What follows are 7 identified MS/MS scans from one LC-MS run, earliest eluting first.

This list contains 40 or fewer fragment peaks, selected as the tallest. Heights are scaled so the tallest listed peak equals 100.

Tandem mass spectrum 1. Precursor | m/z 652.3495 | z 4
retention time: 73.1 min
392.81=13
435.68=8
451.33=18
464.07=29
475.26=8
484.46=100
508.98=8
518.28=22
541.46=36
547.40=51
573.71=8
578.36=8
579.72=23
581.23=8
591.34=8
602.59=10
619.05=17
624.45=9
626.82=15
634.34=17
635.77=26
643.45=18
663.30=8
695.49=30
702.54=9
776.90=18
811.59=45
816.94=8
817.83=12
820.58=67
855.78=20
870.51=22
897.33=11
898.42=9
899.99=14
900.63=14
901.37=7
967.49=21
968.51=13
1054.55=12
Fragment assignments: y9 2+ = 484.46 | b12 2+ = 820.58 | b12 3+ or y15 3+ = 547.40 | b20 3+ or b12-H2O 2+ = 811.59 | b10 2+ = 695.49 | b10 3+ = 464.07 | b15 3+ = 635.77 | y8 = 870.51 | y9 = 967.49 | y16 2+ = 855.78 | b11 2+ = 776.90 | b9 2+ = 626.82 | b4 2+ = 392.81 | y10 = 1054.55 | b5 = 897.33 | y6 = 702.54 | y14 3+ = 508.98 | b8 2+ = 591.34 | y8 2+ = 435.68
First choice: [TMTpro]-LNDHLANVAHYSPPATNLQAR
Match probability: 0.99

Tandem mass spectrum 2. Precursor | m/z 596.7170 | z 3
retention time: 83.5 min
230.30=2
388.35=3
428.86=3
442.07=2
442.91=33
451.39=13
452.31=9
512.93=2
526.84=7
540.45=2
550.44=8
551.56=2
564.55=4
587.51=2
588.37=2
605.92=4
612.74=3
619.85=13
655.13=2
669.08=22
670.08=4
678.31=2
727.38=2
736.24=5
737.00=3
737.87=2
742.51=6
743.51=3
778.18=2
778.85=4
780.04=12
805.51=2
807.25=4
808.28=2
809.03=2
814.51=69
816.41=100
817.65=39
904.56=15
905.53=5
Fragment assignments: b2 2+ = 442.91 | y6 2+ = 669.08 | y5 = 904.56 | y1 = 451.39 | b5 2+ = 619.85 | y2 = 550.44 | b4 2+ = 526.84 | y5 M+1 = 905.53 | y2 M+1 = 551.56
First choice: [TMTpro]-FK[TMTpro]PAWVK[TMTpro]
Match probability: 0.99

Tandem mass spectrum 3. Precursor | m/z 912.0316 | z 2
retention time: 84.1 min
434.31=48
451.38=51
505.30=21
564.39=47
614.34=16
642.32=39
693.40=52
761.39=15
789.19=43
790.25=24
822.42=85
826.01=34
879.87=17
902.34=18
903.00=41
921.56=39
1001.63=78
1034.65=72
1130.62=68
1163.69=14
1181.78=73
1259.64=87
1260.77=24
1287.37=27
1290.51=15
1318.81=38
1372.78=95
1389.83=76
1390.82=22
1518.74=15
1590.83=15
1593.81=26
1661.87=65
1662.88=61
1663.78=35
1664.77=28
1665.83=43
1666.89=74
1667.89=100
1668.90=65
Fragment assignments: b9 = 1372.78 | b8 = 1259.64 | y4 = 822.42 | b6 = 1001.63 | y9 = 1389.83 | y7 = 1181.78 | y6 = 1034.65 | b7 = 1130.62 | y3 = 693.40 | y1 = 451.38 | b1 = 434.31 | y2 = 564.39 | precursor-H2O 2+ = 903.00 | y5 = 921.56 | b3 = 642.32 | y8 = 1318.81 | b8 M+1 = 1260.77 | y9 M+1 = 1390.82 | b2 = 505.30 | a3 = 614.34 | a4 = 761.39 | y7-H2O = 1163.69
First choice: [TMTpro]-EAHFLVEELK[TMTpro]
Match probability: 0.99

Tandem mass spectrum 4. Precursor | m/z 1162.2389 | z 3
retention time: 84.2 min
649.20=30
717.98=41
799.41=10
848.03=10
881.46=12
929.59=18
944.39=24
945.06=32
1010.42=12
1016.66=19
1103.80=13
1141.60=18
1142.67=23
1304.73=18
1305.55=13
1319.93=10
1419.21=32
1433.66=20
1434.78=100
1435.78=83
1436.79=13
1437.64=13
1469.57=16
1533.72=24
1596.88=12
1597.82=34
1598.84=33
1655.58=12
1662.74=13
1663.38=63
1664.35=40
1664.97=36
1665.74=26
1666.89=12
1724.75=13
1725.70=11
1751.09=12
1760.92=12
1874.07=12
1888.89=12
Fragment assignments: y10 = 1434.78 | y10 M+1 = 1435.78 | y10 2+ = 717.98 | y11 = 1597.82 | y11 M+1 = 1598.84 | y13 2+ = 945.06 | b4 = 649.20 | b13 2+ = 944.39 | y23 2+ = 1533.72 | b10 = 1433.66 | y6 = 1016.66 | b9 = 1304.73 | b8 = 1141.60 | y5 = 929.59 | b22 2+ = 1469.57 | b9 M+1 = 1305.55 | b12 = 1724.75 | y7 = 1103.80 | b7 = 1010.42 | y13 = 1888.89 | y12 = 1760.92 | y12 2+ = 881.46 | b12 M+1 = 1725.70 | y18 2+ = 1319.93
First choice: [TMTpro]-DTGAPTYMYEYQYYPSFSSPQRPK[TMTpro]
Match probability: 0.99

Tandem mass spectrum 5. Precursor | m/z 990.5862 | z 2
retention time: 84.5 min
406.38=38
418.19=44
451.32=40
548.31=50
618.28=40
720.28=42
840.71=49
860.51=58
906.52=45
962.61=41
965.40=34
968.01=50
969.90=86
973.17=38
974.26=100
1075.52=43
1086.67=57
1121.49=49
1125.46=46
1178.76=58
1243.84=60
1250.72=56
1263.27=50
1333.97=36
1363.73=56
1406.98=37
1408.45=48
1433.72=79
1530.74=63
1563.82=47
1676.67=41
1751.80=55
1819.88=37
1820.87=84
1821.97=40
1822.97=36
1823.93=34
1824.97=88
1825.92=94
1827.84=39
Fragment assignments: b7 = 1086.67 | b1 = 418.19 | y1 = 451.32
First choice: [TMTpro]-ILNAQELQSEVK[TMTpro]
Match probability: 0.90

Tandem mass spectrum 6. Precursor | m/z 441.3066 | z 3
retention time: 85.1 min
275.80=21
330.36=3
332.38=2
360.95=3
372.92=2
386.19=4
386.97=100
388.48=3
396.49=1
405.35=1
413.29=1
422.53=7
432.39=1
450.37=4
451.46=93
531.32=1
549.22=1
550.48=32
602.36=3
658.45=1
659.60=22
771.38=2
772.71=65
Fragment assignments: b5 2+ = 386.97 | y1 = 451.46 | b5 = 772.71 | y2 = 550.48 | b4 = 659.60 | y2 2+ = 275.80 | b4 2+ = 330.36 | y4 2+ = 360.95 | b3 = 602.36 | y3 2+ = 332.38
First choice: [TMTpro]-IIAGLVK[TMTpro]
Match probability: 0.99

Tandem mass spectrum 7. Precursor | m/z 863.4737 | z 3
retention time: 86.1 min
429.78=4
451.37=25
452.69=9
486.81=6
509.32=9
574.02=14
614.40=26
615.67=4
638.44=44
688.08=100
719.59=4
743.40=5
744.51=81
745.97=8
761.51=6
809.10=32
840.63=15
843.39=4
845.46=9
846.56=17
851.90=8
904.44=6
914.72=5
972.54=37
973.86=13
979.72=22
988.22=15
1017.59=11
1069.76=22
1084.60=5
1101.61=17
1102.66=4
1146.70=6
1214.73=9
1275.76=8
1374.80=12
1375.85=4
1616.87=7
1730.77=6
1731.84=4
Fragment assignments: b10 2+ = 688.08 | b11 2+ = 744.51 | b9 2+ = 638.44 | y5 = 972.54 | b12 2+ = 809.10 | y2 = 614.40 | y1 = 451.37 | b16 2+ = 1069.76 | y6 = 1101.61 | b15 2+ = 988.22 | y4-H2O = 840.63 | b8 2+ = 574.02 | b10 = 1374.80 | b7 = 1017.59 | b6 2+ = 452.69 | y7 = 1214.73 | b7 2+ = 509.32 | b9 = 1275.76 | b12 = 1616.87 | y3 = 761.51 | y5 2+ = 486.81 | b8 = 1146.70 | b6 = 904.44 | y6-NH3 = 1084.60 | b14 2+ = 914.72 | y3-H2O = 743.40 | y4 2+ = 429.78 | y6 M+1 = 1102.66 | b10 M+1 = 1375.85 | b4 = 719.59 | y11 2+ = 843.39
First choice: [TMTpro]-SDVLNALEEVIENPFYK[TMTpro]
Match probability: 0.99

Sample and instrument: Sample origin: Mus musculus. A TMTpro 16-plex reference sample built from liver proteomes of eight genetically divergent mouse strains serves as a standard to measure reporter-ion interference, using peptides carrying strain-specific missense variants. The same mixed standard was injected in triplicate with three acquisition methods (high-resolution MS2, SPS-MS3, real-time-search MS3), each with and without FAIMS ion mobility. The protease here was trypsin. Instrument: Orbitrap Eclipse; fragmentation: CID. The fragment scans are low resolution (about ±0.5 m/z).